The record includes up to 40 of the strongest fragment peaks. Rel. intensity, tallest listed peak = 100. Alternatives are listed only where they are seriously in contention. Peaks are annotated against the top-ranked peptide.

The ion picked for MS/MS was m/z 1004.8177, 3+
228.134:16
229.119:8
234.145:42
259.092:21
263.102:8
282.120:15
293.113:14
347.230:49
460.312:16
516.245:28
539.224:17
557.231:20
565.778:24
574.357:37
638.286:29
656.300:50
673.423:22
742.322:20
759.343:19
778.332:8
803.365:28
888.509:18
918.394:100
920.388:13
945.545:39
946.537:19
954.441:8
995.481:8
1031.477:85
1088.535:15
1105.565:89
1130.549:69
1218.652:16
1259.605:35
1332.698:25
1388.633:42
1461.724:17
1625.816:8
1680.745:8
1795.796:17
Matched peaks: y2 at 234.145, y3 at 347.230, y4 at 460.312, y5 at 574.357, y6 at 673.423, y8 at 888.509, y9 at 945.545, y10 at 1105.565, y11 at 1218.652, y12 at 1332.698, y13 at 1461.724, b2 at 282.120, b5 at 557.231, b6 at 656.300, b7 at 803.365, b8 at 918.394, b9 at 1031.477, b9++ at 516.245, b10 at 1130.549, b10++ at 565.778, b11 at 1259.605, b12 at 1388.633, b14 at 1680.745, b16++ at 954.441, y10-NH3 at 1088.535, b5-H2O at 539.224, b6-H2O at 638.286, int NI at 228.134, int DL at 229.119, int EE at 259.092, int FD at 263.102, int EY at 293.113
Likeliest peptide: H(cam)SSSTVFDLVEEYENIC(cam)GSQVNILSK
ID confidence: low
Could also be: (cam)-HSSSTVFDLVEEYENIC(cam)GSQVNILSK (very low)
Precursor neutral mass: 3011.431 Da

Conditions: Taxon: Homo sapiens. Recorded for this sample: strain: HEK293T; material: cells; treatment: paclitaxel (mitotic arrest); time: mitosis; medium: DMEM with 10% fetal bovine serum; extract: anti-FLAG immunoprecipitation, in-gel digest. Digestion enzyme: trypsin. Spectra were acquired by HCD fragmentation; the instrument was Q Exactive HF.